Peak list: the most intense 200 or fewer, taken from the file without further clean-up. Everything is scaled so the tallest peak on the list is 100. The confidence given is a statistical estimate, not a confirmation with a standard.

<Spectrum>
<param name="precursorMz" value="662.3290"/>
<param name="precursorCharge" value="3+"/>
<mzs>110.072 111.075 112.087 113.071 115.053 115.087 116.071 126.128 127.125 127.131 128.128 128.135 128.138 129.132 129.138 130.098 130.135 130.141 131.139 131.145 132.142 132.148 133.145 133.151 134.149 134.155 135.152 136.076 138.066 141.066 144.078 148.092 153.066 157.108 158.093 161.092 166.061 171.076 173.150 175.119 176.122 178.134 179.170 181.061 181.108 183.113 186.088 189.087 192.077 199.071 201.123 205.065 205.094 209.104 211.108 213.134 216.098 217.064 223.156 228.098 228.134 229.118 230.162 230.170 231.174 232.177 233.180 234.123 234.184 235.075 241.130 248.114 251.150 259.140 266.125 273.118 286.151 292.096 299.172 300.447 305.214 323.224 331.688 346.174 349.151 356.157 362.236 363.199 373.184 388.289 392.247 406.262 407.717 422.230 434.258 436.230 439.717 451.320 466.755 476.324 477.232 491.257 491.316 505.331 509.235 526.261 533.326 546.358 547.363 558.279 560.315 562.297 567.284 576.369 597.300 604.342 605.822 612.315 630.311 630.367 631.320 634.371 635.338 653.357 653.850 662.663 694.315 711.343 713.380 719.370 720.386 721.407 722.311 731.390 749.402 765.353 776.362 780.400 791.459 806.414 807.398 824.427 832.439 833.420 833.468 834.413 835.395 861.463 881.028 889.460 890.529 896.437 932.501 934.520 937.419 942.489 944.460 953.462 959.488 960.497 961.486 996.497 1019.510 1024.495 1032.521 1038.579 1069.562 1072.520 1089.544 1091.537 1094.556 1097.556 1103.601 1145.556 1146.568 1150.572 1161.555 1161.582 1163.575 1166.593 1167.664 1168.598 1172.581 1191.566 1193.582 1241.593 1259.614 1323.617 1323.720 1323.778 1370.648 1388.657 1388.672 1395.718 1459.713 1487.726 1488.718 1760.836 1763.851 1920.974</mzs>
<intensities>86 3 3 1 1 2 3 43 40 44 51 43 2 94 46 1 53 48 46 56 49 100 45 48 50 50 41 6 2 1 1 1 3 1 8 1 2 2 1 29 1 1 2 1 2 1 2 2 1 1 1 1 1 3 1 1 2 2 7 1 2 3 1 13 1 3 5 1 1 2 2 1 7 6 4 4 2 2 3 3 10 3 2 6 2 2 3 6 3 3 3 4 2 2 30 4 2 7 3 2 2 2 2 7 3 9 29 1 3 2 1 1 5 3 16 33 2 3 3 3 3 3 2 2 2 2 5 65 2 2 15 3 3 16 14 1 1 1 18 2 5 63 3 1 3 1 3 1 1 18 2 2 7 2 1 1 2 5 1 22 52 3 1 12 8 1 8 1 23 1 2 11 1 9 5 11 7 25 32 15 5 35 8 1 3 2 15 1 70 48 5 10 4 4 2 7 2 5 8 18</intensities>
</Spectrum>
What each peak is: imm H (110.072), imm H 13C (111.075), imm R-NH3 (112.087), reporter (126.128), reporter (127.125), reporter (127.131), reporter (128.128), reporter (128.135), reporter (128.138), reporter (129.132), reporter (129.138), reporter (130.135), reporter (130.141), reporter (131.139), reporter (131.145), reporter (132.142), reporter (132.148), reporter (133.145), reporter (133.151), reporter (134.149), reporter (134.155), reporter (135.152), imm Y (136.076), y1-H2O (157.108), y1-NH3 (158.093), ST-CO internal (161.092), ST-H2O internal (171.076), y1 (175.119), y1 13C (176.122), AH-CO internal (181.108), NA internal (186.088), ST internal (189.087), VE-CO internal (201.123), M(+15.99)G internal (205.065), AH internal (209.104), VE-H2O internal (211.108), SM(+15.99)-H2O internal (217.064), HL-CO internal (223.156), LN internal (228.134), VE internal (229.118), SM(+15.99) internal (235.075), HL internal (251.150), y2-NH3 (259.140), GAH internal (266.125), SM(+15.99)G internal (292.096), LNA internal (299.172), tag ion (305.214), y3-NH3 (346.174), NAY internal (349.151), y3 (363.199), a1 (406.262), b1 (434.258), AHLN internal (436.230), a2 (505.331), y4-NH3 (509.235), y4 (526.261), b2 (533.326), y5 (597.300), a3 (634.371), y6-NH3 (694.315), y6 (711.343), a4 (721.407), b4-H2O (731.390), b4 (749.402), y14++ (776.362), y7-H2O (806.414), y7-NH3 (807.398), y7 (824.427), b5-CH4SO (832.439), b6-CH4SO (889.460), b5 (896.437), y8-NH3 (944.460), b6 (953.462), b7-CH4SO (960.497), y8 (961.486), a7 (996.497), b7 (1024.495), y9 (1032.521), y10-NH3 (1072.520), y10 (1089.544), b8-CH4SO (1097.556), b8 (1161.555), y11-CH4SO (1172.581), y12-CH4SO (1259.614), y12 (1323.617), y13-CH4SO (1388.657), b10 (1388.672), b11-CH4SO (1395.718), b11 (1459.713), y14-CH4SO (1487.726), y14-CH4SO 13C (1488.718)
Plausible peptides:
* (+304.21)-EVESM(+15.99)GAHLNAYSTR	almost certain, 99%
Elemental formula: C77[13C]7H134N22[15N]2O29S | Monoisotopic mass: 1983.9645 Da | Precursor mass error: +0.3 ppm | From protein: Cytochrome b-c1 complex subunit 1, mitochondrial (UQCRC1, P31930) | Location: 112-126 | Taxon: Homo sapiens

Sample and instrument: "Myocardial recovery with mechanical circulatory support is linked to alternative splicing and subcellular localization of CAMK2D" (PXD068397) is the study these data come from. The sample is from Homo sapiens. The proteins underwent trypsin digestion. Mass spectrometer: Q Exactive HF-X. Multiply charged fragments may be listed at their singly charged m/z, since the data were charge-deconvoluted.